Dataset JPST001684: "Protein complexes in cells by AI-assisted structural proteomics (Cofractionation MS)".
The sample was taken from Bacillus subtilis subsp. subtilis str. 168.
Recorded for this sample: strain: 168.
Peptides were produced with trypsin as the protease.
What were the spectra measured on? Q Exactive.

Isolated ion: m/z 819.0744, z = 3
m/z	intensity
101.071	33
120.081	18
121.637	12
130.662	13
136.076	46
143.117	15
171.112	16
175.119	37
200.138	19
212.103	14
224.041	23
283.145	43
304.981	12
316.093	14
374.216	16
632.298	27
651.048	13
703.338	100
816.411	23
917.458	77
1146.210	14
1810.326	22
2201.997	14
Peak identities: 175.119 (y_1) | 374.216 (y_3) | 632.298 (y_5) | 703.338 (y_6) | 816.411 (y_7) | 917.458 (y_8) | 283.145 (a_2) | 143.117 (int LG-CO) | 171.112 (int LG) | 101.071 (Q immonium) | 120.081 (F immonium) | 136.076 (Y immonium)
Matches:
1) YFSGTASQLGGIDLQTIAEEAQR - strong
Elemental formula: C106H167N29O38 | Calculated monoisotopic mass: 2454.2027 Da | Precursor neutral mass: 2454.201 Da | Residues the ladder does not order: Y1-Q15, A21-Q22